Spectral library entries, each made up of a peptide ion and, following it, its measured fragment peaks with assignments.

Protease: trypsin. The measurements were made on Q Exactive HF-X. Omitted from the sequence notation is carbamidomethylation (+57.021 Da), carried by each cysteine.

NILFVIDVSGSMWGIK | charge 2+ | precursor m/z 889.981
110.071(0.06)
120.081(0.21) immonium F
126.055(0.03)
129.102(0.16) y1-H2O
130.086(0.08) y1-NH3
136.075(0.10)
138.055(0.05)
141.102(0.04)
147.112(0.14) y1
155.118(0.04)
159.091(0.05) immonium W
168.065(0.02)
175.119(0.03)
183.112(0.09)
183.149(0.03)
185.165(0.05) int(VI-CO)
199.180(0.02) int(IL-CO)
200.139(0.96) a2
201.123(0.04) int(ID-CO)
204.086(0.03)
213.160(0.02) int(VI)
214.118(0.02)
216.097(0.02)
219.149(0.05) int(FV-CO)
226.118(0.03)
227.175(0.04) int(IL)
228.134(1.00) b2
229.118(0.03) int(ID)
233.165(0.11) int(LF-CO)
244.106(0.03) int(WG)
247.143(0.07) int(FV)
260.196(0.03) y2
261.159(0.24) int(LF)
262.119(0.03)
274.091(0.02)
282.180(0.07)
296.197(0.03)
303.436(0.05)
313.222(0.08) a3
317.218(0.20) y3
323.208(0.07) b3-H2O
324.191(0.05) b3-NH3
327.202(0.05)
328.186(0.04) int(VID)
341.217(0.85) b3
360.227(0.10) int(LFV)
361.186(0.04)
363.133(0.02) int(SGSM)
374.243(0.03) int(ILF)
375.148(0.02) int(MWG)
375.202(0.06)
381.212(0.02)
395.264(0.03)
402.238(0.03)
428.176(0.03)
428.290(0.02)
440.285(0.02)
460.290(0.05) a4
471.260(0.04) b4-NH3
473.309(0.02) int(ILFV)
474.269(0.07)
475.255(0.05) int(FVID)
488.286(0.26) b4
503.297(0.26) y4
519.202(0.03)
531.202(0.02)
542.333(0.04)
549.212(0.02)
559.216(0.03)
559.359(0.05) a5
570.328(0.06) b5-NH3
587.355(0.12) b5
588.223(0.02)
588.340(0.04)
606.232(0.03)
634.339(0.10) y5
691.325(0.02)
719.317(0.03)
721.369(0.07) y6
763.304(0.02)
778.390(0.21) y7
815.465(0.02) b7
818.387(0.02)
820.328(0.04)
861.467(0.02)
865.421(0.41) y8
933.412(0.06)
964.490(0.27) y9
1008.545(0.02)
1054.584(0.02)
1061.510(0.02) y10-H2O
1079.517(0.42) y10
1174.596(0.02) y11-H2O
1192.601(0.50) y11
1201.649(0.02)
1278.781(0.02)
1291.669(0.31) y12
1420.714(0.02) y13-H2O
1438.737(0.27) y13
1551.822(0.08) y14
Match probability: 0.99